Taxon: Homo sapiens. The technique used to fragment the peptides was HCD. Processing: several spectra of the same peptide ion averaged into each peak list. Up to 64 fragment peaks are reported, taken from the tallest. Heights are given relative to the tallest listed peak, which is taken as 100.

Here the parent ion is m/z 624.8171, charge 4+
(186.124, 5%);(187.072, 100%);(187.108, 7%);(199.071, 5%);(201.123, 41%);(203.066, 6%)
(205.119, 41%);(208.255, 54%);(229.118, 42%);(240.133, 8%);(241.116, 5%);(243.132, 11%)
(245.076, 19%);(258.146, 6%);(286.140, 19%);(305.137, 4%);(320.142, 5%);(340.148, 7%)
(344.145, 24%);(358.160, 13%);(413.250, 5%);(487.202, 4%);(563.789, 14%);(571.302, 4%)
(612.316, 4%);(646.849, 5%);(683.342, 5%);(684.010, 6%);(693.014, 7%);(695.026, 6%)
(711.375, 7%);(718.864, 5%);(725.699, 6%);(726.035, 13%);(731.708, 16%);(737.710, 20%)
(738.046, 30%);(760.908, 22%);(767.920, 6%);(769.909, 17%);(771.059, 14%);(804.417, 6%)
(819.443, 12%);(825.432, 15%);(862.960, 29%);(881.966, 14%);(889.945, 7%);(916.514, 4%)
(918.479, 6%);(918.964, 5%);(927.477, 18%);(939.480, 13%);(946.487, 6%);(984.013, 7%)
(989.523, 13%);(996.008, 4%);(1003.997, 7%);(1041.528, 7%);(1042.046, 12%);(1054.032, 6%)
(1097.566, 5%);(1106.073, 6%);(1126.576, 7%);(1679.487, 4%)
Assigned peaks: {"205.12": "y2 +SV", "320.14": "y3 +D", "989.52": "y9", "1126.58": "y10 +H", "563.79": "y10++", "769.91": "y15++", "819.44": "y16++ +V", "862.96": "y17++ +S", "927.48": "y18++ +E", "984.01": "y19++ +L", "1041.53": "y20++ +D", "1106.07": "y21++ +E", "737.71": "y21+++", "187.07": "b2 +DA", "286.14": "b3 +V", "187.11": "y2-H2O", "760.91": "y15-H2O++", "918.48": "y18-H2O++", "918.96": "y18-NH3++", "1097.57": "y21-NH3++", "258.15": "a3", "186.12": "internal-GK", "201.12": "internal-VE-CO", "203.07": "internal-DS", "229.12": "internal-VE", "243.13": "internal-LE", "245.08": "internal-ED", "340.15": "internal-EDL-H2O", "344.15": "internal-VED", "358.16": "internal-EDL", "487.20": "internal-EDLE", "738.05": "y21+++ M+1", "1042.05": "y20++ M+1"}
Sequences that fit:
1) DAVEDLESVGKGAVHDVKDVLDSV: confident, 99%
Chemical formula: C106H174N28O41; Bonds covered: 12 of 23; Protein: Dermcidin (DCD, P81605); Protein's organism: Homo sapiens; Order not shown by the fragments: D1-A2, G10-V14, D16-L21, S23-V24